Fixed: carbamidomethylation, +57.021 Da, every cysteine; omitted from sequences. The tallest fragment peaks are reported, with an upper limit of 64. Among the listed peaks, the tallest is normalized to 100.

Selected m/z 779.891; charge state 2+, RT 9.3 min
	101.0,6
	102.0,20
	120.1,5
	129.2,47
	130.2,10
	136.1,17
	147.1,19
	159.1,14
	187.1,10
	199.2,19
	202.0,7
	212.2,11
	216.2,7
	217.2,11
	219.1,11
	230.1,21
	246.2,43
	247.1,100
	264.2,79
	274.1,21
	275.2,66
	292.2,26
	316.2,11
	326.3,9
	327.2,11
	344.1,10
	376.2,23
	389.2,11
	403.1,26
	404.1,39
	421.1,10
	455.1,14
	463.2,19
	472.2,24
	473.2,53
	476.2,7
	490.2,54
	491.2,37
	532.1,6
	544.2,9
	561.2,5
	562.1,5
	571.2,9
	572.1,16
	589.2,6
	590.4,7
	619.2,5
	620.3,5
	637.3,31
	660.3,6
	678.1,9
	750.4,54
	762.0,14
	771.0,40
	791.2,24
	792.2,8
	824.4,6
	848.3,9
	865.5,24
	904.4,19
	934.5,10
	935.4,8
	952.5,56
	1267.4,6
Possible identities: {"QYESVSDLFNTKK": 0.99}
Molecular formula: C69H107N17O24
Theoretical neutral mass: 1557.7675 Da
Intensity explained: 58%
Bond coverage: 10 of 12
Residues whose order the peaks leave open: Q1-Y2, S4-V5
Annotation:
m/z 101.0: a_1
m/z 120.1: F immonium
m/z 136.1: Y immonium
m/z 147.1: y_1
m/z 264.2: a_2
m/z 274.1: b_2-H2O
m/z 275.2: y_2
m/z 292.2: b_2
m/z 376.2: y_3
m/z 403.1: b_3-H2O
m/z 404.1: b_3-NH3
m/z 421.1: b_3
m/z 472.2: y_4-H2O
m/z 473.2: y_4-NH3
m/z 490.2: y_4
m/z 589.2: b_5-H2O
m/z 590.4: b_5-NH3
m/z 619.2: y_5-H2O
m/z 637.3: y_5
m/z 750.4: y_6
m/z 771.0: prec-H2O++
m/z 791.2: b_7-H2O
m/z 792.2: b_7-H2O iso1
m/z 848.3: y_7-NH3
m/z 865.5: y_7
m/z 904.4: b_8-H2O
m/z 934.5: y_8-H2O
m/z 952.5: y_8
m/z 1267.4: b_11-NH3

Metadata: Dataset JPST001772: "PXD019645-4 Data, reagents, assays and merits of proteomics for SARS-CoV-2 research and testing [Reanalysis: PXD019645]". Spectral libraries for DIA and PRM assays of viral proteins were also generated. Proteins were digested with trypsin. What were the spectra measured on? Orbitrap Fusion Lumos. Fragment masses are of low resolution, good to about 0.5 m/z.